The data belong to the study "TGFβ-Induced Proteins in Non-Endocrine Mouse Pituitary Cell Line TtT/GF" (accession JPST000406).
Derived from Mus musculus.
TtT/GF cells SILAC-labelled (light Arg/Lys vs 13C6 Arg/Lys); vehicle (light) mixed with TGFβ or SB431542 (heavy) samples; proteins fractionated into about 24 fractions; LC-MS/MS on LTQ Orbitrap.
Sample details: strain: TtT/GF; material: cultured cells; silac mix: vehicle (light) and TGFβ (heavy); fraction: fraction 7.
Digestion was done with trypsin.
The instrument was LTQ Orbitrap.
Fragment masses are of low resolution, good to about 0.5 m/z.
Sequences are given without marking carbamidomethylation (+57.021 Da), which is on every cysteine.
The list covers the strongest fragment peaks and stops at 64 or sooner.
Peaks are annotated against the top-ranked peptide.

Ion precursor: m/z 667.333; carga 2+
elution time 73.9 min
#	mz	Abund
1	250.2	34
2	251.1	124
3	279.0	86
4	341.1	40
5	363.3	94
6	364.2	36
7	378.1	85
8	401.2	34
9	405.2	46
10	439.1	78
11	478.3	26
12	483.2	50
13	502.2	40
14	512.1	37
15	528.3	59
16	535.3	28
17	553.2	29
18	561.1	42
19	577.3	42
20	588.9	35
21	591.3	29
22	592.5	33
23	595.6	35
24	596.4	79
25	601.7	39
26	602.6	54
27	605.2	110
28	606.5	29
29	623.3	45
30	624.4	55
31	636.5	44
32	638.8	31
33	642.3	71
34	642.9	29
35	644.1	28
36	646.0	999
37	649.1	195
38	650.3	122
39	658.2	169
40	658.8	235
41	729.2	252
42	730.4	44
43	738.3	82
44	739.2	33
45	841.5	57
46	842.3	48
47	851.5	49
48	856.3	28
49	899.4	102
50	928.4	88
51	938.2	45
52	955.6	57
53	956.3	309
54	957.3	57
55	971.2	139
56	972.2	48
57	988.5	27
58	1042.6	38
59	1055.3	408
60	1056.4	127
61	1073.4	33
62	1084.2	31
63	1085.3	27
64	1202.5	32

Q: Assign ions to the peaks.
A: {"a2": 251.1, "b2": 279.0, "y3": 341.1, "b3": 378.1, "y4-NH3": 439.1, "y11++": 601.7, "b6": 605.2, "y5": 642.3, "precursor-H2O++": 658.2, "y6": 729.2, "y6 isotope": 730.4, "y8": 899.4, "y9": 956.3, "y9 isotope": 957.3, "y10": 1055.3, "y10 isotope": 1056.4, "y11": 1202.5}

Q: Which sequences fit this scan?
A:
  MFVGGLSWDTSK[+6.0201], 99%

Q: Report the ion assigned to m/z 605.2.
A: At m/z 605.2 the ion is b6, which denotes the first 6 residues (MFVGGL), charge 1+.